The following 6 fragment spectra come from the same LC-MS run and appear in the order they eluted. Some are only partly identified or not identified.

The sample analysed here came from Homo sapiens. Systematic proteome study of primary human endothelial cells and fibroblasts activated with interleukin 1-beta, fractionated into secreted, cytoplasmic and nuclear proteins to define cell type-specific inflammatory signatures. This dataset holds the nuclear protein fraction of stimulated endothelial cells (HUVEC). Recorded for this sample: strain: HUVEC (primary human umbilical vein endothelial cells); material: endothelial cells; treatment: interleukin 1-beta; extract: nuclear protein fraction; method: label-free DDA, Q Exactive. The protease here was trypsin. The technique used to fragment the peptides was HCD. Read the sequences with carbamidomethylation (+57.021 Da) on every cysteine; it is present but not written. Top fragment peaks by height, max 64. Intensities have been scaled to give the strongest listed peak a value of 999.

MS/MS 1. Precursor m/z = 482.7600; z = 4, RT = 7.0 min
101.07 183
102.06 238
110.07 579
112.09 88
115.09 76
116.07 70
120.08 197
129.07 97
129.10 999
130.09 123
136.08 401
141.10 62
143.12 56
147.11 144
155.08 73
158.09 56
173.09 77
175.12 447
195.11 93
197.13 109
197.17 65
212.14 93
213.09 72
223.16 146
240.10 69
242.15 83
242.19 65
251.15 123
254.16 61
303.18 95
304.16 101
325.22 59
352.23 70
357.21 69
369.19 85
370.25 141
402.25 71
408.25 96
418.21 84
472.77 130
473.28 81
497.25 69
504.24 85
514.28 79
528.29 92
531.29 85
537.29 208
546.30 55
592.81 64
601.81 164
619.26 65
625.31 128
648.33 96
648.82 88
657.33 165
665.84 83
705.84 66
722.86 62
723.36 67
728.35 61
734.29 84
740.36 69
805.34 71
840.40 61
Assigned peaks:
y1 +R: 175.12
y2 +E: 304.16
y3 +N: 418.21
y4 +K: 546.30
y6 2+ +RL: 408.25
y7 2+ +E: 472.77
y8 2+ +E: 537.29
y9 2+ +E: 601.81
y10 2+ +Q: 665.84
y11 2+ +N(deam): 723.36
b2 +KI: 242.19
b3 +Q: 370.25
y1-NH3: 158.09
y4-H2O: 528.29
y9-H2O 2+: 592.81
y10-NH3 2+: 657.33
b3-H2O: 352.23
immonium Q: 101.07
immonium E: 102.06
immonium R-NH3: 112.09
Proposed peptides: {"KIQIN(deam)QEEERLKNER": "80%", "KIQINQEEERLKNER isolated at M+1": "10%", "KIQINQ(deam)EEERLKNER": "5%"}
From protein: RNA-binding protein 34 (RBM34, P42696)

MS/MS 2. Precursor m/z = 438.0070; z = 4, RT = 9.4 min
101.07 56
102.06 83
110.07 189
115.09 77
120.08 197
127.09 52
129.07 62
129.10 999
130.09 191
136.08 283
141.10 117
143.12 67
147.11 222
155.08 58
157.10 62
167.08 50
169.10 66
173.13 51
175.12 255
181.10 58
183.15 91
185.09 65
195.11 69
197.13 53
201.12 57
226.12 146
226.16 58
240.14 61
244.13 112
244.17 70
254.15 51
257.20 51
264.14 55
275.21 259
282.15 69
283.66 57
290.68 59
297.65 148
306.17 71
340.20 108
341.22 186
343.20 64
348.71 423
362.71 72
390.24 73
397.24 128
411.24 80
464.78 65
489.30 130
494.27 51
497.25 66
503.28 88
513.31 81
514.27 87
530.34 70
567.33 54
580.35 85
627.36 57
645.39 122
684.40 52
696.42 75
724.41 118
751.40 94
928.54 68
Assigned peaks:
y1 +K: 147.11
y2 +K: 275.21
y3 +D: 390.24
y4 +V: 489.30
y6 +GV: 645.39
y9 +PSV: 928.54
y9 2+: 464.78
y10 2+ +P: 513.31
b4: 514.27
b5 2+ +P: 306.17
b6 +L: 724.41
b6 2+: 362.71
b7 2+ +P: 411.24
b9 2+ +PS: 503.28
y1-H2O: 129.10
y1-NH3: 130.09
y2-H2O: 257.20
b4-NH3: 497.25
b5-NH3 2+: 297.65
b9-H2O 2+: 494.27
a6: 696.42
int(SVG-H2O): 226.12
int(SVG): 244.13
int(PPS-H2O): 264.14
int(PPS): 282.15
int(KNP): 340.20
Proposed peptides: {"DRKNPLPPSVGVVDKK": "99%"}
Mods: none
Bond coverage: 10 of 15
From protein: SERPINE1 mRNA-binding protein 1 (SERBP1, Q8NC51)

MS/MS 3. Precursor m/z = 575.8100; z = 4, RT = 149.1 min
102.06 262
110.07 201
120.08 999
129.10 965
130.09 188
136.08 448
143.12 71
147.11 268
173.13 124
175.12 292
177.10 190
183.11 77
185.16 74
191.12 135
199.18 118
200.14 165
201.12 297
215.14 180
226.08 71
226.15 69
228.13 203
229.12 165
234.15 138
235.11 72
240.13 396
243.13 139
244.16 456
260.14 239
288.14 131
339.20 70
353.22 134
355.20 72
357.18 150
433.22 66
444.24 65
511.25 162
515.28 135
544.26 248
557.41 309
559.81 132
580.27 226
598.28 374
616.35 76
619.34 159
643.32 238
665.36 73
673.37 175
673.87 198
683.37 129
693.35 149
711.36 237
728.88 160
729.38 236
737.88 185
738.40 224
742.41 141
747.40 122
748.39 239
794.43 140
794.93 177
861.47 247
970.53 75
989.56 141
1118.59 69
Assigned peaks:
y1 +K: 147.11
y2 +S: 234.15
y5 +KEQ: 619.34
y6 +E: 748.39
y7 +I: 861.47
y8 +K: 989.56
y9 +E: 1118.59
y9 2+: 559.81
y10 2+ +L: 616.35
y11 2+ +N: 673.37
y12 2+ +E: 737.88
y13 2+ +L: 794.43
y1-H2O: 129.10
y1-NH3: 130.09
y12-H2O 2+: 728.88
y12-NH3 2+: 729.38
immonium E: 102.06
y11 2+ 13C: 673.87
y13 2+ 13C: 794.93
Proposed peptides: {"(ac)-QKVDSLLENLEKIEKEQSK": "90%"}
Mods: acetylation on the N-terminus
Bond coverage: 11 of 18

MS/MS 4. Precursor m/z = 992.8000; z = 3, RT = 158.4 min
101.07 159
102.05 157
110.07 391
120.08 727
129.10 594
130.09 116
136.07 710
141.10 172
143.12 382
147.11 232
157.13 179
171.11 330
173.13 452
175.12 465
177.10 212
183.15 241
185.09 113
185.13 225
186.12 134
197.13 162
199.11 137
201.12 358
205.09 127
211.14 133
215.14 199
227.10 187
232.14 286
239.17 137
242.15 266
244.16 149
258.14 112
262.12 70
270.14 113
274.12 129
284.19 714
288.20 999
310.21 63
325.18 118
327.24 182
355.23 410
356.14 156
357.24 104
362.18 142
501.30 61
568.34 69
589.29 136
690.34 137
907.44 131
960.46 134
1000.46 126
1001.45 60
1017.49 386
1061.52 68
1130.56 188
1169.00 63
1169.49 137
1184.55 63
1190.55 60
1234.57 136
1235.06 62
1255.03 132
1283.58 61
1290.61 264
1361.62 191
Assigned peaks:
y1 +R: 175.12
y2 +I: 288.20
y5 +GED: 589.29
y9: 960.46
y10 +G: 1017.49
y12 +CI: 1290.61
b6: 568.34
a2: 186.12
int(ALG): 242.15
int(LALG): 355.23
immonium Q: 101.07
immonium E: 102.05
immonium H: 110.07
immonium Y: 136.07
Proposed peptides: {"(carb)-GLLALGDYMNVQCHACIGGTNVGEDIR": "90%"}
Mods: carbamylation on the N-terminus
Bond coverage: 7 of 26
From protein: Eukaryotic initiation factor 4A-III (EIF4A3, P38919)

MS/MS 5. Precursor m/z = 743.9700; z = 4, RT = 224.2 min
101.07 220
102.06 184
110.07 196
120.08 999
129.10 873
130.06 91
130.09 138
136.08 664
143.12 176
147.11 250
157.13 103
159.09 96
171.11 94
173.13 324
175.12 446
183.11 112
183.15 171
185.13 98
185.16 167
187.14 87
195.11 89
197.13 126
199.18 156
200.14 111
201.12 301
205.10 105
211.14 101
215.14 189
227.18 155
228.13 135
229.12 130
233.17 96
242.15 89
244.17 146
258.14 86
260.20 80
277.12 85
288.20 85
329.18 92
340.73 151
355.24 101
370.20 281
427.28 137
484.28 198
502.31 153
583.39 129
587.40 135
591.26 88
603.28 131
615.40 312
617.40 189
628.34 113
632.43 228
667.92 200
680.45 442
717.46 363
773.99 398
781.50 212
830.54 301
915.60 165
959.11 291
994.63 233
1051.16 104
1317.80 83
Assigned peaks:
y1 +R: 175.12
y2 +L: 288.20
y11 2+: 617.40
y12 2+ +T: 667.92
y13 2+ +V: 717.46
y14 2+ +L: 773.99
y15 2+ +L: 830.54
y17 2+ +GL: 915.60
y18 2+ +S: 959.11
y19 2+ +A: 994.63
y20 2+ +L: 1051.16
b3 +RVV: 355.24
b4 +F: 502.31
b5 +L: 615.40
y12-NH3: 1317.80
b2-NH3 2+: 120.08
b7-H2O 2+: 427.28
a5: 587.40
int(SGL): 258.14
int(LASG): 329.18
immonium Q: 101.07
Proposed peptides: {"RVVFLKQLASGLLLVTGPLVLNRVPLR isolated at M+1": "65%", "RVVFLKQ(deam)LASGLLLVTGPLVLNRVPLR": "25%"}
From protein: Large ribosomal subunit protein eL6 (RPL6, Q02878)

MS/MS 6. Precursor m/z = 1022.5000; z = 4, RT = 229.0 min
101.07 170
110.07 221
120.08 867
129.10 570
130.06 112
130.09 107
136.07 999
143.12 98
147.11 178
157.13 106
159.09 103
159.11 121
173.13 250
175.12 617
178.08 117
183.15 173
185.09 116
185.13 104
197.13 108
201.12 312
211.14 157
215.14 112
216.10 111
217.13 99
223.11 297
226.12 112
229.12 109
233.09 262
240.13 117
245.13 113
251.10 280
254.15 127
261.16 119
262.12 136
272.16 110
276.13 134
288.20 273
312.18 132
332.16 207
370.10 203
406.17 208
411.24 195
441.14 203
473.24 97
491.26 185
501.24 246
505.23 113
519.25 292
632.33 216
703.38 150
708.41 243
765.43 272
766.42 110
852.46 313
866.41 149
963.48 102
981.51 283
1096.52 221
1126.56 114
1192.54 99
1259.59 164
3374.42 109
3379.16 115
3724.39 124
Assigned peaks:
y1 +R: 175.12
y2 +H: 312.18
y3 +V: 411.24
y6 +PSI: 708.41
y7 +G: 765.43
y8 +S: 852.46
y9 +E: 981.51
y9 2+: 491.26
y10 +D: 1096.52
y11 +Y: 1259.59
y15 2+: 866.41
b2 +YS: 251.10
y9-H2O: 963.48
b2-H2O: 233.09
b3-H2O: 332.16
a2: 223.11
int(LA-CO): 157.13
int(SI-CO): 173.13
int(PS): 185.09
int(LA): 185.13
int(SI): 201.12
int(LAS-H2O): 254.15
int(LAS): 272.16
int(FQ): 276.13
immonium Q: 101.07
immonium H: 110.07
immonium F: 120.08
immonium Y: 136.07
immonium W: 159.09
Proposed peptides: {"YSVWVGGSILASLSTFQQ(deam)MWISKQEYDESGPSIVHR": "40%", "YSVWVGGSILASLSTFQ(deam)QMWISKQEYDESGPSIVHR": "30%", "YSVWVGGSILASLSTFQQMWISKQEYDESGPSIVHR isolated at M+1": "20%"}